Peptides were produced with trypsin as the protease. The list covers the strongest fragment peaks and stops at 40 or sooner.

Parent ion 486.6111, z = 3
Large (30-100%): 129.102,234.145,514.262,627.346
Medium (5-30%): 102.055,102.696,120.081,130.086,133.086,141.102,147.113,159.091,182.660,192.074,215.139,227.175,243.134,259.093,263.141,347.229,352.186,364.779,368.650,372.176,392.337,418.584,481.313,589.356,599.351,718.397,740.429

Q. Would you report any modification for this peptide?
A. Negative.

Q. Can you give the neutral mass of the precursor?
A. Take the m/z, subtract 1.00728, multiply what remains by 3, and you get 1456.811 Da.

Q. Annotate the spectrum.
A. 147.113 y1 +K, 234.145 y2 +S, 347.229 y3 +L, 589.356 y5 +EL, 718.397 y6 +E, 514.262 b4, 627.346 b5 +L, 740.429 b6 +I, 129.102 y1-H2O, 130.086 y1-NH3, 599.351 a5, 215.139 int. IE-CO, 227.175 int. LI, 243.134 int. IE, 259.093 int. EE, 372.176 int. IEE, 102.055 immonium E

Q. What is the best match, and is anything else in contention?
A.
* DRIELIEELLSK [confident, 99%]